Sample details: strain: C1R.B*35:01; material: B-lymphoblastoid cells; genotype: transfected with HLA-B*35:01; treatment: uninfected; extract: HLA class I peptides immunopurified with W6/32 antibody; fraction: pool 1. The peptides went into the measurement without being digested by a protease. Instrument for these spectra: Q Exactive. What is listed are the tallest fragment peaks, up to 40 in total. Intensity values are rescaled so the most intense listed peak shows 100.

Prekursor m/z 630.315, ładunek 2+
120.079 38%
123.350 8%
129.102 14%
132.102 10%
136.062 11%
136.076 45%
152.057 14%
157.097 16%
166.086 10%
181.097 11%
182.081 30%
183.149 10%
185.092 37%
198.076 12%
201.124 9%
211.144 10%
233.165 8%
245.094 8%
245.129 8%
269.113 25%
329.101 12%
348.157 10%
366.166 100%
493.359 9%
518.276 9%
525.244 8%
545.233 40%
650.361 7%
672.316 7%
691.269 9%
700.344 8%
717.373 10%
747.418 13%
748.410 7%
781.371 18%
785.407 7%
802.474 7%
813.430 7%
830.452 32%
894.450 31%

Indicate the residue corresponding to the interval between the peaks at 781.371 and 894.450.
They sit 113.079 apart, and that matches leucine or isoleucine (L/I) (residue mass 113.084).

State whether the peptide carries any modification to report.
Yes, the peptide carries oxidation on M1.

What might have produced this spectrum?
M(+15.99)PFNKFIPSY - 99%

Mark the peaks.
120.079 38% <immonium F>
123.350 8% <none>
129.102 14% <none>
132.102 10% <none>
136.062 11% <none>
136.076 45% <immonium Y>
152.057 14% <none>
157.097 16% <int PS-CO>
166.086 10% <none>
181.097 11% <b2-CH4SO>
182.081 30% <y1>
183.149 10% <int IP-CO>
185.092 37% <int PS>
198.076 12% <none>
201.124 9% <none>
211.144 10% <int IP>
233.165 8% <none>
245.094 8% <b2>
245.129 8% <int PF>
269.113 25% <y2>
329.101 12% <none>
348.157 10% <y3-H2O>
366.166 100% <y3>
493.359 9% <none>
518.276 9% <none>
525.244 8% <none>
545.233 40% <none>
650.361 7% <none>
672.316 7% <none>
691.269 9% <none>
700.344 8% <none>
717.373 10% <b6-CH4SO>
747.418 13% <int PFNKFI>
748.410 7% <none>
781.371 18% <b6>
785.407 7% <none>
802.474 7% <none>
813.430 7% <none>
830.452 32% <b7-CH4SO>
894.450 31% <b7>

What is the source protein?
Meiosis regulator and mRNA stability factor 1 (MARF1, Q9Y4F3), residues 1279 to 1288.

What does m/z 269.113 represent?
You are looking at y2 at m/z 269.113, which corresponds to the last 2 residues (SY), charge 1+.

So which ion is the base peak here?
The peak at m/z 366.166 belongs to y3, i.e. the last 3 residues (PSY), charge 1+.

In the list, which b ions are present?
b2, b6 and b7.